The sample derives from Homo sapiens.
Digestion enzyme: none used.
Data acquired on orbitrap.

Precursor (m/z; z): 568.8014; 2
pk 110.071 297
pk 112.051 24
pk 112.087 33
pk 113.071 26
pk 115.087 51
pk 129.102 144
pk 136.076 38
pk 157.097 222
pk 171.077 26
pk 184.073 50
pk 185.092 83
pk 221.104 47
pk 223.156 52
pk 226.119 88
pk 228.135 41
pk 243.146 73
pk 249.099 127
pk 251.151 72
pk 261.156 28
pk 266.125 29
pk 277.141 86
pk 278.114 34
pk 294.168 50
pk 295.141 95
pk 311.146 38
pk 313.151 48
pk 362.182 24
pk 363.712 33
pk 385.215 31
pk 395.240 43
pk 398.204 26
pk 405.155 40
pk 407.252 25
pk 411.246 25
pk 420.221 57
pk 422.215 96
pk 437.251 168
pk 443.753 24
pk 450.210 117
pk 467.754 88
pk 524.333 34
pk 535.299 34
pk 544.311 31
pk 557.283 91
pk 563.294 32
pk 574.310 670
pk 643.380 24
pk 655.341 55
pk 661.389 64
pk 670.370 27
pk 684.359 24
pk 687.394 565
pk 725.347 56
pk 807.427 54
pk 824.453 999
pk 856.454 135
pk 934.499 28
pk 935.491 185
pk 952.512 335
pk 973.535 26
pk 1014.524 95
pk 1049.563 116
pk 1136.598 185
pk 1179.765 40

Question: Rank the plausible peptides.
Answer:
- SPQHIHRVY - secure, 99%

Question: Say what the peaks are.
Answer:
437.251 → y3
574.310 → y4
687.394 → y5
824.453 → y6
952.512 → y7
1049.563 → y8
185.092 → b2
313.151 → b3
450.210 → b4
563.294 → b5
856.454 → b7
420.221 → y3-NH3
557.283 → y4-NH3
670.370 → y5-NH3
807.427 → y6-NH3
935.491 → y7-NH3
295.141 → b3-H2O
157.097 → a2
422.215 → a4
535.299 → a5
1136.598 → prec
223.156 → internal-HI-CO
226.119 → internal-PQ
251.151 → internal-HI
266.125 → internal-QH
294.168 → internal-HR
407.252 → internal-IHR
544.311 → internal-HIHR
110.071 → imm H
112.087 → imm R-NH3
136.076 → imm Y

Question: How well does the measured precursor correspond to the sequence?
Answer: Theory gives m/z 568.8016; the error is then -0.4 ppm.

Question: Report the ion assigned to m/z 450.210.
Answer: m/z 450.210 corresponds to b4, i.e. the first 4 residues (SPQH), charge 1+.

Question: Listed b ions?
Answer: b2, b3, b4, b5 and b7.